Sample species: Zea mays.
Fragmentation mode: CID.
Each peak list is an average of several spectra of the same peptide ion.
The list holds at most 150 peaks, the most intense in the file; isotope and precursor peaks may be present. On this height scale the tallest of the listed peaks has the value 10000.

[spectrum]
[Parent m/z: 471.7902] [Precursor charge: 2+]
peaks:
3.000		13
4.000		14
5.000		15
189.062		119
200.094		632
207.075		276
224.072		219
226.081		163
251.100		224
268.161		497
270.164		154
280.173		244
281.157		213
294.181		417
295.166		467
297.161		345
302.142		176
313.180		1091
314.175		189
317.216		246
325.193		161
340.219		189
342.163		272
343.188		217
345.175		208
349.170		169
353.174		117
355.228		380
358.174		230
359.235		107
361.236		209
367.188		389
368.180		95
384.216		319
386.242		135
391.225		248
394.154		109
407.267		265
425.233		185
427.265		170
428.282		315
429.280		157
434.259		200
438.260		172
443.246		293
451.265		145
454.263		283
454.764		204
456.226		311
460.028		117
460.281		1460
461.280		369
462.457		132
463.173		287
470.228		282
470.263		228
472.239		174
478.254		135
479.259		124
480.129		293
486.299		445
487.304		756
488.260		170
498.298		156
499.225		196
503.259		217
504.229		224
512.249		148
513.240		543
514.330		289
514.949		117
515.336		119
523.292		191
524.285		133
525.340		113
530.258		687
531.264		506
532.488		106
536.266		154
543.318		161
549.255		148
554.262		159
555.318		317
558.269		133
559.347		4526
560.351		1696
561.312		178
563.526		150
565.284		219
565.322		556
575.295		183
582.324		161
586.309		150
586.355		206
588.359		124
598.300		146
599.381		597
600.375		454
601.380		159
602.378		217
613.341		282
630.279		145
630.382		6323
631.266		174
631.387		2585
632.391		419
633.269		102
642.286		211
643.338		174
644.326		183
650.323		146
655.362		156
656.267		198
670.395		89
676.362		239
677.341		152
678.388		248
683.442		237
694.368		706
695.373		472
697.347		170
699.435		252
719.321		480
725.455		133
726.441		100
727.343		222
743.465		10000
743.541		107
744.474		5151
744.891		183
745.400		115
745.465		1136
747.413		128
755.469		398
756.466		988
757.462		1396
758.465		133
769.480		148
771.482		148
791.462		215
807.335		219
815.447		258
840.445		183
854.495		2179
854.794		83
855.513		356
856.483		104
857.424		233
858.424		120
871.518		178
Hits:
1. AQLAVTAIR (prob. 99%)
Modified residues: none
Monoisotopic mass: 941.5658 Da
Bond coverage: 7 of 8
Residues whose order the peaks leave open: I8-R9
Fragment assignments: 743.465 y7 | 630.382 y6 | 744.474 y7 isotope | 559.347 y5 | 631.387 y6 isotope | 854.495 y8-NH3 | 560.351 y5 isotope | 460.281 y4 | 745.465 y7 2nd isotope | 313.180 b3 | 200.094 b2 | 295.166 b3-H2O | 632.391 y6 2nd isotope | 367.188 b4-NH3 | 461.280 y4 isotope | 384.216 b4 | 443.246 y4-NH3 | 280.173 y5^2 | 343.188 int(AVTA) | 871.518 y8 | 427.265 y8-H2O^2 | 655.362 b7 | 725.455 y7-H2O | 359.235 y3 | 726.441 y7-NH3